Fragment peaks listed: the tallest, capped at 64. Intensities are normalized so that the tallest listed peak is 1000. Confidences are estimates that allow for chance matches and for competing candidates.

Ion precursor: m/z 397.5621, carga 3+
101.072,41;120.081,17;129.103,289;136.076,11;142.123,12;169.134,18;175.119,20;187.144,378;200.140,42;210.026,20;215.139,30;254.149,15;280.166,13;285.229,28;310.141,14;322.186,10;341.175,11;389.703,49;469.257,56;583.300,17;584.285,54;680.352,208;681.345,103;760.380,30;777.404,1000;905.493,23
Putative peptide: TLAKPPNFFR - 99%
Theoretical neutral mass: 1189.6608 Da
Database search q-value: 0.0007
Source protein: HAM1-like N-terminal domain-containing protein (ACA1_113500, L8H497)
Protein positions: 585-594
Taxon: Acanthamoeba castellanii
Precursor neutral mass: 1189.664 Da
Marked peaks: 777.404 = y6 | 187.144 = a2 | 680.352 = y5 | 469.257 = y3 | 200.140 = int(AK) | 760.380 = y6-NH3 | 215.139 = b2 | 905.493 = y7 | 175.119 = y1 | 120.081 = immonium F | 583.300 = y4 | 322.186 = y2

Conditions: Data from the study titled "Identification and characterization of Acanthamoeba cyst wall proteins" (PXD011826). Species of origin: Acanthamoeba castellanii str. Neff. Recorded for this sample: strain: Neff; material: purified mature cyst walls. The proteins underwent trypsin digestion.